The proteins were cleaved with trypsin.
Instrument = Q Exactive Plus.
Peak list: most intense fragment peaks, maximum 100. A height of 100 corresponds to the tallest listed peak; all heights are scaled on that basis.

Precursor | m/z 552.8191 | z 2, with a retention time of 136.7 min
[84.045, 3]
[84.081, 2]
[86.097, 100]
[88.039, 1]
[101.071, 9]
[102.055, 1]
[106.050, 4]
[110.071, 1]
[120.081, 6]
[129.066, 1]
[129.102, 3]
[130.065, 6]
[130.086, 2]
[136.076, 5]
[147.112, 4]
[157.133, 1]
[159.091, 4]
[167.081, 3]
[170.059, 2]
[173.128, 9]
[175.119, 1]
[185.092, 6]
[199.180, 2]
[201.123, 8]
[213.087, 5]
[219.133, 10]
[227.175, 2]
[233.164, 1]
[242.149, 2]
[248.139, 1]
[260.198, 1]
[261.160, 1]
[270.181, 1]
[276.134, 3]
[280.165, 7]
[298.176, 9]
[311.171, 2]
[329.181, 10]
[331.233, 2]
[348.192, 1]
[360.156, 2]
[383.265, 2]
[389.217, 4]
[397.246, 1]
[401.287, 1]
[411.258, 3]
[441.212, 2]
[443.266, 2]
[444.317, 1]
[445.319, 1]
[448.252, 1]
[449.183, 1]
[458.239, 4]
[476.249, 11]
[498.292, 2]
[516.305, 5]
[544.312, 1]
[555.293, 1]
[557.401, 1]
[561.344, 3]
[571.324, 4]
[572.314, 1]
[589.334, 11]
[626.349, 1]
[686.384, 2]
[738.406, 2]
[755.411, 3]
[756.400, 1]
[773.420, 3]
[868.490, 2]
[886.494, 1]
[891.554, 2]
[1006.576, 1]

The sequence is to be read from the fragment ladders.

Taking the precursor at m/z 552.8191 with its charge of 2+, we get a neutral mass of 1103.624 Da.

y ladder from the C-terminus, baseline water + proton = 19.018:
y1 106.050: +87.032 = S
y2 219.133: +113.083 = L/I
y? 516.305: +297.172 = a gap, left open
Final y -> MH+: 588.33 = a gap, left open

b-ion series, N-terminus onward, starting at 1.007 (a proton):
b2 201.123: +200.116 = a gap that may be L/I + S, or T + V (this step gives no order)
b3 329.181: +128.058 = Q
b4 476.249: +147.068 = F
b5 589.334: +113.085 = L/I
b6 686.384: +97.050 = P
b7 773.420: +87.036 = S
b8 886.494: +113.074 = L/I
Remaining mass between the last b ion and MH+ - H2O: 200.13 = a gap that may be L/I + S, or T + V (this step gives no order)

Reading, N- to C-terminus: {200.116}QFLPSLLS (unresolved stretches are given as masses). Mass does not tell L from I, so L stands for either.

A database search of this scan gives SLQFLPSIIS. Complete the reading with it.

200.116 Da is SL, whose residues add up to 200.116.
The whole peptide comes to 1103.623 Da, against 1103.624 measured.

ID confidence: high, 99%
Peaks accounted for:
84.045,Imm-Q-NH3
86.097,Imm-L/I
88.039,y1-H2O
101.071,Imm-Q
106.050,y1
120.081,Imm-F
167.081,internal PS-H2O
173.128,a2
185.092,internal PS
199.180,internal II-CO
201.123,b2
219.133,y2
227.175,internal II
233.164,internal FL-CO
242.149,internal LQ
248.139,internal QF-CO
261.160,internal FL
276.134,internal QF
280.165,internal LPS-H2O
298.176,internal LPS
311.171,b3-H2O
329.181,b3
389.217,internal LQF
411.258,internal LPSI
448.252,a4
458.239,b4-H2O
476.249,b4
498.292,y5-H2O
516.305,y5
544.312,precursor-NH3 2+
571.324,b5-H2O
572.314,b5-NH3
589.334,b5
686.384,b6
755.411,b7-H2O
756.400,b7-NH3
773.420,b7
868.490,b8-H2O
886.494,b8